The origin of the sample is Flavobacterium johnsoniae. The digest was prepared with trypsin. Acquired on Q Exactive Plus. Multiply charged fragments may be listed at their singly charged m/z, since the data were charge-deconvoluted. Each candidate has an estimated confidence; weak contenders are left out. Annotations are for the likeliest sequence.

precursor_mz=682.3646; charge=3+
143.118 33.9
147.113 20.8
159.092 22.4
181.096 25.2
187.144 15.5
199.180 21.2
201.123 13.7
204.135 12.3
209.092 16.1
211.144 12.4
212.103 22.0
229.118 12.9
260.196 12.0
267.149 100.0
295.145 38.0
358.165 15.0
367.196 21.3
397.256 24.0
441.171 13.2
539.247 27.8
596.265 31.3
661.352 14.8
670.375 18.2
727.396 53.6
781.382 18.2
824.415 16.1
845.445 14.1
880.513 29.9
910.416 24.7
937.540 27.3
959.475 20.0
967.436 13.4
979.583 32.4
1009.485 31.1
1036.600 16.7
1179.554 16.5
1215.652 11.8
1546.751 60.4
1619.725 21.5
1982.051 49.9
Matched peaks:
mz,ion
147.113,y_1 +K
204.135,y_2 +G
367.196,y_3 +Y
539.247,y_5 +GD
781.382,y_7 +EL
910.416,y_8 +E
1009.485,y_9 +V
727.396,b_6
937.540,b_8 +PL
1036.600,b_9 +V
Rank 1: KAVELE[Carbamidomethyl]PLVVEELGDYGK
Chance of being right: 0.25
Alternatives: KAVE[Carbamidomethyl]LEPLVVEELGDYGK - 0.25; [Carbamidomethyl]-KAVELEPLVVEELGDYGK - 0.15; K[Carbamidomethyl]AVELEPLVVEELGDYGK - 0.05
Measured neutral mass: 2044.072 Da